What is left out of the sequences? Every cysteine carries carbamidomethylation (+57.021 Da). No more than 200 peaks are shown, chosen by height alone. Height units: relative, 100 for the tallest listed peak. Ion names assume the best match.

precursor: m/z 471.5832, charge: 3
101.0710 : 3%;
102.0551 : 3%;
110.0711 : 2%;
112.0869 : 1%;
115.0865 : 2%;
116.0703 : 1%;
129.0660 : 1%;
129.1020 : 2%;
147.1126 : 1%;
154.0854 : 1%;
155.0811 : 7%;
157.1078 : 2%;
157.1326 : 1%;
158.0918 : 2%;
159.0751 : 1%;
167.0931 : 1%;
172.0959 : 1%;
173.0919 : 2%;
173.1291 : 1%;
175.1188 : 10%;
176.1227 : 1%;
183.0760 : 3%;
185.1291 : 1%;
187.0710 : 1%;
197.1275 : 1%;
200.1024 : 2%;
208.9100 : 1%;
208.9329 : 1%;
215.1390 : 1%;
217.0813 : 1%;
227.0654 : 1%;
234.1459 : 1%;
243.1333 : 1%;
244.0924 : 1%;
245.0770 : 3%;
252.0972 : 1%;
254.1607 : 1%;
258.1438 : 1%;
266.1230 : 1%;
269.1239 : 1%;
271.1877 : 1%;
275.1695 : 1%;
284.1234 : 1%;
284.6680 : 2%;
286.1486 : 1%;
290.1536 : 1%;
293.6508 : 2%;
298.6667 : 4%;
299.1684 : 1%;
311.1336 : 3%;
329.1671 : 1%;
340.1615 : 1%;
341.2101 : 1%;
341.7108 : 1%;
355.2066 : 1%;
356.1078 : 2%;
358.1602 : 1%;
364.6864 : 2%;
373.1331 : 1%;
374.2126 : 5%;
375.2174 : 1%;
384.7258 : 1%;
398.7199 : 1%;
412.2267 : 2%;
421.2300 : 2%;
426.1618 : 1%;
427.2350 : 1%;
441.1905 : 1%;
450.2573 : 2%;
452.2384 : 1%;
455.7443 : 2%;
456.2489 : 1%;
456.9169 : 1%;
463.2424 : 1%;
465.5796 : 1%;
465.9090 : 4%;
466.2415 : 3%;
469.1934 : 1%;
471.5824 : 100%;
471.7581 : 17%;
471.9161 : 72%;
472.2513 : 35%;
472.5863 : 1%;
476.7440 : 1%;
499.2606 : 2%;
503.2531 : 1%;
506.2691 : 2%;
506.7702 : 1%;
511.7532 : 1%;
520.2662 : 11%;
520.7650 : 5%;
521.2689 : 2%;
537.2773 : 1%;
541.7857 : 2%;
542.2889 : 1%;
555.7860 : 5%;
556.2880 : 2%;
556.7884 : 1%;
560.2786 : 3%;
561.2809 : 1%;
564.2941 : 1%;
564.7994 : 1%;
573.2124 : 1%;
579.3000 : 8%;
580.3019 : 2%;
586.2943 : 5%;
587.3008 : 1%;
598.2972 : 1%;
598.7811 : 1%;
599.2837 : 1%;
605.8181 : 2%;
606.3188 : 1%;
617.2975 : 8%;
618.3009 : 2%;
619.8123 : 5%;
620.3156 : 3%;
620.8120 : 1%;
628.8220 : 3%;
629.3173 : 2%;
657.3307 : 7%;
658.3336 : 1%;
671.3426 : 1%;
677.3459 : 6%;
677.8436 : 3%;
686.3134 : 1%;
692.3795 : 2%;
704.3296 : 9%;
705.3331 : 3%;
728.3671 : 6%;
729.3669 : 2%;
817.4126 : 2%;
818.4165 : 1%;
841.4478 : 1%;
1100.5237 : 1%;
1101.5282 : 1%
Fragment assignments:
y1: 175.1188
y3: 374.2126
y4: 503.2531
y5: 560.2786
y6: 617.2975
y7: 704.3296
y8: 817.4126
y11: 1100.5237
y12^2+: 628.8220
b2^2+: 157.1078
b4^2+: 234.1459
b5^2+: 298.6667
b6^2+: 355.2066
b7^2+: 398.7199
b8^2+: 427.2350
b9^2+: 455.7443
b10^2+: 520.2662
b11^2+: 555.7860
b12^2+: 619.8123
y1-NH3: 158.0918
y2-NH3: 286.1486
y7-H2O: 686.3134
b4-NH3: 450.2573
b5-NH3: 579.3000
b5-NH3^2+: 290.1536
b6-NH3: 692.3795
b10-NH3^2+: 511.7532
precursor-H2O^3+: 465.5796
precursor-NH3^3+: 465.9090
precursor^3+: 471.5824
int(PG): 155.0811
int(GE-CO): 159.0751
int(GE): 187.0710
int(AQ): 200.1024
int(EL-CO): 215.1390
int(EL): 243.1333
int(GGE): 244.0924
int(RP): 254.1607
int(LSG): 258.1438
int(PGE): 284.1234
imm Q: 101.0710
imm E: 102.0551
imm R-NH3: 112.0869
y1 iso1: 176.1227
b5^2+ iso1: 299.1684
y3 iso1: 375.2174
b9^2+ iso1: 456.2489
precursor-NH3^3+ iso1: 466.2415
precursor^3+ iso1: 471.9161
precursor^3+ iso2: 472.2513
precursor^3+ iso3: 472.5863
b10^2+ iso1: 520.7650
b10^2+ iso2: 521.2689
b11^2+ iso1: 556.2880
b11^2+ iso2: 556.7884
y5 iso1: 561.2809
b5-NH3 iso1: 580.3019
y6 iso1: 618.3009
b12^2+ iso1: 620.3156
b12^2+ iso2: 620.8120
y7 iso1: 705.3331
y8 iso1: 818.4165
y11 iso1: 1101.5282
Best candidate: RRPGELSGGEAQR (99%)
Modified residues: none; Chemical formula: C56H97N23O20; Precursor error: -0.2 ppm; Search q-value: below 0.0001; Source protein: Peptide ABC transporter ATPase (RAM_47540, A0A9R0P7S6); Position in protein: 145-157; Protein's organism: Amycolatopsis mediterranei; Precursor neutral mass: 1411.728 Da; Stretches of unproven order: P3-G4
Likely also present: EAQDELAASSHQK [z=3] - y1 147.1126, y2 275.1695, y3 412.2267, y4 499.2606, b5 573.2124, y5 586.2943, y6 657.3307, y7 728.3671, y8 841.4478

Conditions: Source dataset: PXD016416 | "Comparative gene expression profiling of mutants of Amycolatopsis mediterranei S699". The origin of the sample is Amycolatopsis mediterranei S699. Recorded for this sample: material: cells. The digestion used trypsin. Tandem mass spectra were obtained on Q Exactive.